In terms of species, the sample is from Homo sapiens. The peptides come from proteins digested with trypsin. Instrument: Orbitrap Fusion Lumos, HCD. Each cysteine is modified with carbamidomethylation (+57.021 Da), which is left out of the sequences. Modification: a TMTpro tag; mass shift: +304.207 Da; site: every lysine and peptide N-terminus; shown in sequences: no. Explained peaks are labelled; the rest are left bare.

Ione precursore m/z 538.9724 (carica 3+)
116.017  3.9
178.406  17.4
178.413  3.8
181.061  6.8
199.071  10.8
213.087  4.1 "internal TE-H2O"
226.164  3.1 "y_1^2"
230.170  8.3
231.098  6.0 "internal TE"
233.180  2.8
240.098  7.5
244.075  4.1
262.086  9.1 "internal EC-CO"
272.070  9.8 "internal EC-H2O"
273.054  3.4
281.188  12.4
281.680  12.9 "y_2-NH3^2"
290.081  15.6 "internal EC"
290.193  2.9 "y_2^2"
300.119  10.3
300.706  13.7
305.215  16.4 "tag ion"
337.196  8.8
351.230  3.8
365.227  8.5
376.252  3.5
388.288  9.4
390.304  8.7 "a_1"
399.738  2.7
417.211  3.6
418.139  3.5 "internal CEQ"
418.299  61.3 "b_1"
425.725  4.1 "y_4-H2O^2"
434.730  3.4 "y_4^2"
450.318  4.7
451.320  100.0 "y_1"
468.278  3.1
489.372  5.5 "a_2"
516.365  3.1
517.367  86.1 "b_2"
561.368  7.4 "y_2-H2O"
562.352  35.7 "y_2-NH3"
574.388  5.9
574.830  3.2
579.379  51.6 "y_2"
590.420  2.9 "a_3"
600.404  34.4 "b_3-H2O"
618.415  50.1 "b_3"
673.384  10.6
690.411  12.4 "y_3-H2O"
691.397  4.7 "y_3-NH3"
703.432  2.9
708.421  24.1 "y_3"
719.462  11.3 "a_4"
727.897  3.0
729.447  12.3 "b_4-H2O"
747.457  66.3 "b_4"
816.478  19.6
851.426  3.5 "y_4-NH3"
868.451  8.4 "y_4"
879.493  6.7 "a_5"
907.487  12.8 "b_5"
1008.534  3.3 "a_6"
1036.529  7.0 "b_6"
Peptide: LVTECEQK - 99%
Modifications: only the fixed ones
Chemical formula: C57[13C]14H121N13[15N]4O22S
Calculated mass: 1613.8944 Da
Mass error: +0.6 ppm
Bond coverage: 7 of 7
Taxon: Homo sapiens